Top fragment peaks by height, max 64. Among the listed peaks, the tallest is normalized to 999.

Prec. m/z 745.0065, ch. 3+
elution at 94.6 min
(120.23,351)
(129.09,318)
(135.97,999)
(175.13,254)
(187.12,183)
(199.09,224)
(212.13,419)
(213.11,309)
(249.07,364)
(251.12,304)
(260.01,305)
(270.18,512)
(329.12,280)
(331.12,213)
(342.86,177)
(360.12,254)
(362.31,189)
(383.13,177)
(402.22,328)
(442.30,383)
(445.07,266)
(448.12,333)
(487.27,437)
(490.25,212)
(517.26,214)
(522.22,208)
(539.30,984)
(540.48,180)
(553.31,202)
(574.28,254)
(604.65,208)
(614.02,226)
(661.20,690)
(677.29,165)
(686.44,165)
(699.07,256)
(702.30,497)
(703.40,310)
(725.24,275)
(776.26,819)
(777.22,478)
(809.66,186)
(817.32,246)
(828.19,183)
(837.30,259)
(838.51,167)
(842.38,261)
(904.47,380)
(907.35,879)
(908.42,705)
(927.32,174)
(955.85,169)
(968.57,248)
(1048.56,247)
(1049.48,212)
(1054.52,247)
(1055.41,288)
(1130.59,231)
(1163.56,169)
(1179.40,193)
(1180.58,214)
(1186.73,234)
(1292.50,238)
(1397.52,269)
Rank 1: IYFGQDIPNMFMDSSSAGPR
Certainty: 99%
Chemical formula: C98H145N25O31S2
Precursor mass error: -0.1 ppm
Share of listed intensity explained: 35%
From protein: Erlin-2-B (erlin2-b, Q6DKC0)
Residues: 295-314
Organism: Xenopus laevis
Precursor neutral mass: 2231.998 Da
Order not shown by the fragments: I1-I7, P8-N9, S16-A17, G18-P19
Assigned peaks:
  175.13 y1
  329.12 y3
  487.27 y5
  574.28 y6
  661.20 y7
  331.12 y7²⁺
  776.26 y8
  907.35 y9
  1054.52 y10
  699.07 y13²⁺
  837.30 b7
  1048.56 b9
  1179.40 b10
  383.13 y4-NH3
  249.07 a2
  135.97 imm. Y
  777.22 y8 M+1

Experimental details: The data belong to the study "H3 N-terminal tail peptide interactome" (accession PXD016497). In terms of species, the sample is from Xenopus laevis. Recorded for this sample: material: egg extract; extract: biotinylated H3.3 N-terminal tail peptide pull-down, streptavidin beads. The digesting enzyme was trypsin. MS2 spectra: HCD, acquired on Orbitrap Fusion. Fragment tolerance: 0.5 m/z.